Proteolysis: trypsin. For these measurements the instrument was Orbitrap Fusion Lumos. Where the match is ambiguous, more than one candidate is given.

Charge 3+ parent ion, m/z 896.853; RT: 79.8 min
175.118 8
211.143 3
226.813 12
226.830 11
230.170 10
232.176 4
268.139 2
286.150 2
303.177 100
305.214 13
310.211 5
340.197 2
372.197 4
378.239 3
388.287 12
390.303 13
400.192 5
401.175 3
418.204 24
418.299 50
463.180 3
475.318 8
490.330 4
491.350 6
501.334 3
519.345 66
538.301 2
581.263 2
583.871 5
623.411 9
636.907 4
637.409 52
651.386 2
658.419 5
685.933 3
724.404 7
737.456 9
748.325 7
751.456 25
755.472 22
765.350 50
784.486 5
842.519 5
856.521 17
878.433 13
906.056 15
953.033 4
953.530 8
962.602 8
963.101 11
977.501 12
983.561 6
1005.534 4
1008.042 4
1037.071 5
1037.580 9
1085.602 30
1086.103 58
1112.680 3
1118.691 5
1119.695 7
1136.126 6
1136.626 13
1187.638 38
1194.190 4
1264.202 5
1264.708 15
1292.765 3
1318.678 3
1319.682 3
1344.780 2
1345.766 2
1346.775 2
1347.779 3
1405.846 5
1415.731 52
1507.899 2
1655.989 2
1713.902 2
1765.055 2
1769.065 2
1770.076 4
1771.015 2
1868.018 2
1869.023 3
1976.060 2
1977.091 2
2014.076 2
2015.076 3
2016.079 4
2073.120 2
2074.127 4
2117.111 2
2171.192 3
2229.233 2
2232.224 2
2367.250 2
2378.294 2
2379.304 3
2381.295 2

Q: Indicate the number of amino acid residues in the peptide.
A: Residues: 20.

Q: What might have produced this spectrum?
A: [+304.2071]-LTPPAGK[+304.2071]PMPIVIPSYN[+0.9840]GAR
Conf.: very high, 99%
Alternative assignments: nothing close

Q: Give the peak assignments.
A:
175.12	y1
303.18	y3
418.20	y4
581.26	y5
765.35	y7
878.43	y8
977.50	y9
1187.64	y11
1318.68	y12
1415.73	y13
953.03	y15²⁺
1037.07	y17²⁺
1085.60	y18²⁺
1136.13	y19²⁺
418.30	b1
519.35	b2
784.49	b5
637.41	b7²⁺
685.93	b8²⁺
751.46	b9²⁺
856.52	b11²⁺
906.06	b12²⁺
962.60	b13²⁺
286.15	y3-NH3
400.19	y4-H2O
401.18	y4-NH3
748.33	y7-NH3
501.33	b2-H2O
390.30	a1
491.35	a2
211.14	PI internal
310.21	PIV internal
463.18	PSYN[+0.9840] internal
490.33	GK[+304.2071] internal
538.30	PMPIV internal
651.39	PMPIVI internal
658.42	PAGK[+304.2071] internal
755.47	PPAGK[+304.2071] internal
305.21	tag ion
953.53	y15²⁺ iso1
963.10	b13²⁺ iso1
1037.58	y17²⁺ iso1
1086.10	y18²⁺ iso1
1136.63	y19²⁺ iso1
1319.68	y12 iso1